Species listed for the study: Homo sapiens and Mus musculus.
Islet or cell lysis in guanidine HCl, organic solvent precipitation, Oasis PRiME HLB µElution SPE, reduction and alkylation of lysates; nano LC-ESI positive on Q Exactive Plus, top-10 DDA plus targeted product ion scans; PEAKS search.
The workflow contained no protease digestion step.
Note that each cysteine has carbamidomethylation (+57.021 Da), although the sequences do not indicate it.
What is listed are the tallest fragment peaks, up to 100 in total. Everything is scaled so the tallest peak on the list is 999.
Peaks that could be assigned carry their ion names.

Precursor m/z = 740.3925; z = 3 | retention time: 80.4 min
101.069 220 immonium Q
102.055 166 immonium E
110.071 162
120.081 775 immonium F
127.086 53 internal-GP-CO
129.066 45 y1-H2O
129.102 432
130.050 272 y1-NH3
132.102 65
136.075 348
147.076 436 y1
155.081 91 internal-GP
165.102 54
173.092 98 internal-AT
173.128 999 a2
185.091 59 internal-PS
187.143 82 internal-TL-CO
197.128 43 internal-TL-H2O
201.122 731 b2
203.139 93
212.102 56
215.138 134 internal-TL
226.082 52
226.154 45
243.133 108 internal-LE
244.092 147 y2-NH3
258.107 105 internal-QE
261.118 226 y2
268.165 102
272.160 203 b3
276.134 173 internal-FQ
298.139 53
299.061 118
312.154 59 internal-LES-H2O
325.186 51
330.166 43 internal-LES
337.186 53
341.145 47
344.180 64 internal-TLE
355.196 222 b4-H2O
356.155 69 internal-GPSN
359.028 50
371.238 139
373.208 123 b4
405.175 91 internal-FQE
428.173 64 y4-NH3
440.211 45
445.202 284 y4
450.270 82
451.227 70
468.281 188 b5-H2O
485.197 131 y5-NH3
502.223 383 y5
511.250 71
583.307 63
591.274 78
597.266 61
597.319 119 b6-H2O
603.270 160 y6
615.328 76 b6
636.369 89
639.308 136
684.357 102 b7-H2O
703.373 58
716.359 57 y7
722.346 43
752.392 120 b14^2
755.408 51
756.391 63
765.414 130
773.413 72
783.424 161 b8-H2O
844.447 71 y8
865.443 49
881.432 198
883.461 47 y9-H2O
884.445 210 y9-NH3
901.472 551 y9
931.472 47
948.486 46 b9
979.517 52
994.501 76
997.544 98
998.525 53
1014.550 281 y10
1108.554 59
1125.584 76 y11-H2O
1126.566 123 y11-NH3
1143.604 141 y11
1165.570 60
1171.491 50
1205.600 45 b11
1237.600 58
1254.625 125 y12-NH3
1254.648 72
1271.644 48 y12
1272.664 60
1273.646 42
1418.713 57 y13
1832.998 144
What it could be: {"SLATLESVFQELGKLTGPSNQ": 0.99}
Modifications: none | Error: +3.4 ppm | Share of listed intensity explained: 70% | Bonds covered: 16 of 20 | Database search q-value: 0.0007 | From protein: Secretogranin-2 (Scg2, Q03517) | Species: Mus musculus | Order not shown by the fragments: S1-L2, L5-E6, S7-V8, P18-S19